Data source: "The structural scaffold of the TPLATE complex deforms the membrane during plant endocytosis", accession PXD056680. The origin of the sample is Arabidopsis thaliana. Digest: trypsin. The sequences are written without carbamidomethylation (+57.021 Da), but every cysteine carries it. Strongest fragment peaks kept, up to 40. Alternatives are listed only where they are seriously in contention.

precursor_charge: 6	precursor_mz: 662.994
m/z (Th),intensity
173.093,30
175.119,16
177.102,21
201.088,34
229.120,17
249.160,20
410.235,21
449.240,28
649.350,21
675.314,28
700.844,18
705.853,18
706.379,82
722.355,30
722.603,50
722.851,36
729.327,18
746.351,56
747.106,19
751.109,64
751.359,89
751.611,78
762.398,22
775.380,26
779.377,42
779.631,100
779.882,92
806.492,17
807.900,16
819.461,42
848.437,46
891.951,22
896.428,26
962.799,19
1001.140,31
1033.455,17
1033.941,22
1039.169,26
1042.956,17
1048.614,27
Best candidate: AEFAAANAIIDSLCQHLQAVGDHNEYESVIGSIHHR [good]
Chemical formula: C171H262N52O56S
Matched intensity: 30%
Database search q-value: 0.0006
Neutral mass: 3971.920 Da
Explained peaks: 173.093: a2, 175.119: y1, 201.088: b2, 410.235: y7++, 449.240: y3, 649.350: y5, 675.314: b7, 706.379: y6, 729.327: b8-NH3, 746.351: b8, 819.461: y7, 962.799: y25+++, 1001.140: y26+++